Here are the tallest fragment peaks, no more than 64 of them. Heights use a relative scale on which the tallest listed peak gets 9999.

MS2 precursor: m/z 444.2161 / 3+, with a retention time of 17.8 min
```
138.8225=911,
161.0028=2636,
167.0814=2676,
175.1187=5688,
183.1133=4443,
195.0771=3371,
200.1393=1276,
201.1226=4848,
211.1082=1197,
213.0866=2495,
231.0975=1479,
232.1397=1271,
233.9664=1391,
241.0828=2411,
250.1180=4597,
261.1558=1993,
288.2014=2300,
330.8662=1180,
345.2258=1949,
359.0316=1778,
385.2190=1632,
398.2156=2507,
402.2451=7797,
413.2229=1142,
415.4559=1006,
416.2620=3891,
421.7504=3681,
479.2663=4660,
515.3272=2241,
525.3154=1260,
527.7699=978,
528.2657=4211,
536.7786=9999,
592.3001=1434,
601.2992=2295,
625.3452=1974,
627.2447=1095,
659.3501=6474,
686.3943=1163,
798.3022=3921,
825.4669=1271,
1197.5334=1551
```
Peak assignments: 175.1187: y1 +R, 288.2014: y2 +I, 402.2451: y3 +N, 515.3272: y4 +I, 686.3943: y6 +GN, 421.7504: y7(2+) +R, 479.2663: y8(2+) +D, 536.7786: y9(2+) +D, 601.2992: y10(2+) +E, 385.2190: y3-NH3, 825.4669: y7-NH3, 527.7699: y9-H2O(2+), 528.2657: y9-NH3(2+), 241.0828: b2-H2O, 798.3022: b7-H2O, 231.0975: a2
Best hit: EEDDRGNINIR
Estimated confidence: high
Other contenders: none
Molecular formula: C52H87N19O22
Precursor mass error: -0.6 ppm
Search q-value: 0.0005
Observed mass: 1329.626 Da

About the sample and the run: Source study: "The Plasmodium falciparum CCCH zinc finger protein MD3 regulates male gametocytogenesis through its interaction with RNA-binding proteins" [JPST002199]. The study asks how the CCCH zinc finger protein MD3 controls male gametocyte development in Plasmodium falciparum. Proximity labelling (BioID) of MD3 in gametocytes, followed by mass spectrometry of the biotinylated proteins, was used to map its interaction network. Conditions of this sample: organism: Plasmodium falciparum. Proteolysis was carried out with trypsin. MS2 fragmentation method: HCD.